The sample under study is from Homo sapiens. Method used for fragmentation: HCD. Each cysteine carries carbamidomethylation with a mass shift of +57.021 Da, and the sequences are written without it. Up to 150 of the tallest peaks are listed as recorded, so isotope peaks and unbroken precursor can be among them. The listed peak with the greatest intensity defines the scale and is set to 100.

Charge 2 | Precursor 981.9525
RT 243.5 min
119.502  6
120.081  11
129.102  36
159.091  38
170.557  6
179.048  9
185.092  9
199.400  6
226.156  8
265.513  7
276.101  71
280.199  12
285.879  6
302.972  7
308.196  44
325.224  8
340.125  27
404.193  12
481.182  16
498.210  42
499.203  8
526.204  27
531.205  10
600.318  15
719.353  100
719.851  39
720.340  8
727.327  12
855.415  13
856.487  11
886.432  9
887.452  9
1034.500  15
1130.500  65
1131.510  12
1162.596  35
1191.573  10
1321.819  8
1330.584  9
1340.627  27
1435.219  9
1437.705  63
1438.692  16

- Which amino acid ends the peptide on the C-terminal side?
  That is cysteine (C).

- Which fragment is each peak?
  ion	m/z
y1	179.048
y2	276.101
y3	404.193
y5	600.318
y9	1130.500
y11	1340.627
y12	1437.705
y12^2	719.353
b3	340.125
b4	526.204
a4	498.210
internal PS	185.092
internal KP	226.156
internal PPL	308.196
internal PVK	325.224
internal PSWC	531.205
internal PSWCPV	727.327
imm. W	159.091
y12^2+i	719.851
y9+i	1131.510

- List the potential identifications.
  [Gln->pyro-Glu]-QNNWPPLPSWCPVKPC, 99%

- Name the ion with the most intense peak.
  m/z 719.353 is due to y12^2, that is, the last 12 residues (PPLPSWCPVKPC), charge 2+.

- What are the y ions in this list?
  y1, y2, y3, y5, y9, y11 and y12.

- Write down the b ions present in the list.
  b3 and b4.

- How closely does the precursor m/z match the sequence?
  The calculated m/z equals 981.9531; accordingly, the error equals -0.6 ppm.